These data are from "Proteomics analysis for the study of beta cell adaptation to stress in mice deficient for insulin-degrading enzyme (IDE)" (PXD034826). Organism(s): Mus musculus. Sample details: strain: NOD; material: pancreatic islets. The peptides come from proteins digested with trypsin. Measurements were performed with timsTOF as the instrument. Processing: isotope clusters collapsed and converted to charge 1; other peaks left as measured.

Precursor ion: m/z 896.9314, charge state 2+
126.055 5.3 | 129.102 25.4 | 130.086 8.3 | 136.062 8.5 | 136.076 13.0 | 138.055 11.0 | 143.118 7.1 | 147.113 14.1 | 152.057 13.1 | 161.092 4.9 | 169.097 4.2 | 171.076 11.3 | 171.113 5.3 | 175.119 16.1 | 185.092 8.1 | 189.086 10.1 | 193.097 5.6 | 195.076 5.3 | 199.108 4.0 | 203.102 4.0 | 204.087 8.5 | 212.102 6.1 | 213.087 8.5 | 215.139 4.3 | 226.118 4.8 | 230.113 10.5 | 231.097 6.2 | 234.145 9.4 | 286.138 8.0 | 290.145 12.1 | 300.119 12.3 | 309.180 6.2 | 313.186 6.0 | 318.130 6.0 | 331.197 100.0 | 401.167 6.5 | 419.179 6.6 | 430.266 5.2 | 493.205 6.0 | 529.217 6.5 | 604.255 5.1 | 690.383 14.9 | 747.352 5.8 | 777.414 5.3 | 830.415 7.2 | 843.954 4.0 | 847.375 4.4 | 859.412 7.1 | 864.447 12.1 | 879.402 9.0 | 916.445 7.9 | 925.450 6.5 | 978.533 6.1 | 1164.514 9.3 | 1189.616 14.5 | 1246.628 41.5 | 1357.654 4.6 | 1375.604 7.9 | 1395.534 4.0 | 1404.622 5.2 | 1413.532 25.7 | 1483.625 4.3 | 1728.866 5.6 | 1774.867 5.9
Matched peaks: y1 = 147.113 | y2 = 234.145 | y3 = 331.197 | y4 = 430.266 | y6 = 690.383 | y7 = 777.414 | y8 = 864.447 | y11 = 1189.616 | y12 = 1246.628 | b2 = 189.086 | b3 = 318.130 | b4 = 419.179 | b6 = 604.255 | y1-H2O = 129.102 | y1-NH3 = 130.086 | y3-H2O = 313.186 | y13-NH3 = 1357.654 | b2-H2O = 171.076 | b3-H2O = 300.119 | b4-H2O = 401.167 | a2 = 161.092 | int SP = 185.092 | int TE-CO = 203.102 | int TQ-H2O = 212.102 | int PD = 213.087 | int TQ = 230.113 | int TE = 231.097 | immonium Y = 136.076
ID: STETQGPDLSSPYVPSK
Confidence: 0.99
Chemical formula: C77H121N19O30
Monoisotopic mass: 1791.8527 Da
Precursor mass error: -2.5 ppm
Bond coverage: 12 of 16
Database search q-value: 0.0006
From protein: Synaptotagmin-like protein 1 (Sytl1, Q99N80)
Position in protein: 150-166